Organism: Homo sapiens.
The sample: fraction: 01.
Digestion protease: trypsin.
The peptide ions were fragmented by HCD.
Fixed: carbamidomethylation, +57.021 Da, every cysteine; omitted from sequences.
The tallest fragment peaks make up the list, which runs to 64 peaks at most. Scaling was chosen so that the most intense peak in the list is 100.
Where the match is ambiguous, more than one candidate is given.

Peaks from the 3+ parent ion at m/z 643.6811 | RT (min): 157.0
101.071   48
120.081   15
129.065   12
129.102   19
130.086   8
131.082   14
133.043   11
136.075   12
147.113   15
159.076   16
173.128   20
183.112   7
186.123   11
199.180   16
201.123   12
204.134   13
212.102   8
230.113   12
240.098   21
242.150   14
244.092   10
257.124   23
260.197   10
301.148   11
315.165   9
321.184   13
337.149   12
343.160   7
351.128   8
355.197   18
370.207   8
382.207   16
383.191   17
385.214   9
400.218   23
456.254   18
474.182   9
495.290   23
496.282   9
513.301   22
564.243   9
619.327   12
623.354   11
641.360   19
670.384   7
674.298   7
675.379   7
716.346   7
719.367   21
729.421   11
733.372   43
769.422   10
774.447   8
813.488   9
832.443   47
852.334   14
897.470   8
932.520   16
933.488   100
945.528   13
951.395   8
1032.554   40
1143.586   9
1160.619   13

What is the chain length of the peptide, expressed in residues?
Peptide length = 17 residues.

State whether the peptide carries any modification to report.
No, there is none to report.

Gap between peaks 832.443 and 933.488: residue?
Subtraction gives 101.045, which matches the residue mass of threonine (T) (101.048).

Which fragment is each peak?
  147.113 y1
  260.197 y2
  619.327 y5
  733.372 y6
  832.443 y7
  933.488 y8
  1032.554 y9
  1160.619 y10
  230.113 b2
  301.148 b3
  400.218 b4
  513.301 b5
  641.360 b6
  769.422 b7
  897.470 b8
  129.102 y1-H2O
  130.086 y1-NH3
  716.346 y6-NH3
  1143.586 y10-NH3
  212.102 b2-H2O
  382.207 b4-H2O
  383.191 b4-NH3
  495.290 b5-H2O
  496.282 b5-NH3
  623.354 b6-H2O
  101.071 a1
  173.128 internal-VT-CO
  183.112 internal-VT-H2O
  201.123 internal-VT
  242.150 internal-LQ
  257.124 internal-QQ
  315.165 internal-TVN
  370.207 internal-LQQ
  474.182 internal-NTEE

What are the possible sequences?
QTAVLQQQVTVNTEELK
Estimated confidence: confident

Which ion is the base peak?
You are looking at y8 at m/z 933.488, which corresponds to the last 8 residues (TVNTEELK), charge 1+.